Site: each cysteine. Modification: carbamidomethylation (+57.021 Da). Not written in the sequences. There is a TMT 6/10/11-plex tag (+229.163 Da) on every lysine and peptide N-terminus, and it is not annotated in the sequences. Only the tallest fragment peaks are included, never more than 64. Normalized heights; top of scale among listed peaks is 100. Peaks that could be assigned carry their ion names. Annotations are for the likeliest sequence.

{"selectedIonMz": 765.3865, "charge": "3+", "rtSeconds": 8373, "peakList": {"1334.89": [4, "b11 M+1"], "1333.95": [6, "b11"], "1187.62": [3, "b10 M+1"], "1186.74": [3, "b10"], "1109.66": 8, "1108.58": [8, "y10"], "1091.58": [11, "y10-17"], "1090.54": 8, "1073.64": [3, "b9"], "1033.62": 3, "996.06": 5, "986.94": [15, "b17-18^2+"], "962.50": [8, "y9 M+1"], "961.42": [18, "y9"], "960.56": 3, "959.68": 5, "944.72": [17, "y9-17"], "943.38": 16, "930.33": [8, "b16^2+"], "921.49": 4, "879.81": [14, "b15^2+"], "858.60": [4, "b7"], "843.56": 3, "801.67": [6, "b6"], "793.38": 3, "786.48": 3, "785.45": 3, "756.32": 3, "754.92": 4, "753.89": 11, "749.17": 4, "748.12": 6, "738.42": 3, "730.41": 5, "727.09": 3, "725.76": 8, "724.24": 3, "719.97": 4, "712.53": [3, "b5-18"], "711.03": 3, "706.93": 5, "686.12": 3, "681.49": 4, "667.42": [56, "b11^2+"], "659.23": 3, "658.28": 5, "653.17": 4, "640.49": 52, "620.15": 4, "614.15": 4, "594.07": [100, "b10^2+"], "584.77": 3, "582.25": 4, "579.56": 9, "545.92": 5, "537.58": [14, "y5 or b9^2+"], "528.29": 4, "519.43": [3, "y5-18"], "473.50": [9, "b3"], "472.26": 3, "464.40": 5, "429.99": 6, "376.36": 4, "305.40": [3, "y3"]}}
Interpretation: AATAWAGSQLFPQQATMQGT, probability 0.90
Modifications: only the fixed ones; Molecular formula: C98[13C]4H157N26[15N]O31S; Mass error: +0.6 ppm; Explained intensity: 56%; Bond coverage: 9 of 19; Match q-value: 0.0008; Peptide ends: one end was not made by the enzyme; Stretches of unproven order: A1-T3, A4-A6, S8-Q9, P12-A15, Q18-T20

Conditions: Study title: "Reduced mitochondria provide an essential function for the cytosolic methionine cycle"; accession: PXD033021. Material from Paratrimastix pyriformis was analysed. Digestion protease: trypsin. Run on Orbitrap Fusion, fragmented with CID. Expect fragment mass errors of up to 0.5 m/z.